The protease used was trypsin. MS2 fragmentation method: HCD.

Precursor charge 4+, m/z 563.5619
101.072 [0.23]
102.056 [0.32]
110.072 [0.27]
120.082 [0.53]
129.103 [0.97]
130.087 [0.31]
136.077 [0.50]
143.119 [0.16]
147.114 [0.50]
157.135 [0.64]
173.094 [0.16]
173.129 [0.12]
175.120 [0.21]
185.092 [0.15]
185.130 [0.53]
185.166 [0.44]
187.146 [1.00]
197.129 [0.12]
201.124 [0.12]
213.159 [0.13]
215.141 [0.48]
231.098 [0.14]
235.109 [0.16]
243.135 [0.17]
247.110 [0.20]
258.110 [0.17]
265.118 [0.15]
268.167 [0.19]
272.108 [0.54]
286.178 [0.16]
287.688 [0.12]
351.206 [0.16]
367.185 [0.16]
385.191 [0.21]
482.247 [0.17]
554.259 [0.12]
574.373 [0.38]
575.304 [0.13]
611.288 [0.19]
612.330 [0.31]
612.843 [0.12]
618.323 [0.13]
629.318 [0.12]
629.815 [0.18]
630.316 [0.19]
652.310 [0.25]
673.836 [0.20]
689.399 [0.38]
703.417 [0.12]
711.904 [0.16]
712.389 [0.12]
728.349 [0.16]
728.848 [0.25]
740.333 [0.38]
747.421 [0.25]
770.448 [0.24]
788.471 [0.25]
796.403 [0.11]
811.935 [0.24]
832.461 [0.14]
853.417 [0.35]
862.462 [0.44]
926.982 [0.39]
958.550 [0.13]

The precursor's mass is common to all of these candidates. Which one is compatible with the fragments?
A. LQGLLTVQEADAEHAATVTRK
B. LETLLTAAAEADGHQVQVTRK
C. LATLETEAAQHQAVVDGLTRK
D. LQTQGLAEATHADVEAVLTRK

LATLETEAAQHQAVVDGLTRK, listed as C.

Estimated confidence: 99%
Explained peaks:
147.114 → y1
574.373 → y5
287.688 → y5²⁺
689.399 → y6
788.471 → y7
711.904 → y13²⁺
747.421 → y14²⁺
811.935 → y15²⁺
862.462 → y16²⁺
575.304 → y16³⁺
926.982 → y17²⁺
618.323 → y17³⁺
185.130 → b2
286.178 → b3
129.103 → y1-H2O
130.087 → y1-NH3
770.448 → y7-H2O
268.167 → b3-H2O
673.836 → b13-H2O²⁺
157.135 → a2
101.072 → Q immonium
102.056 → E immonium
110.072 → H immonium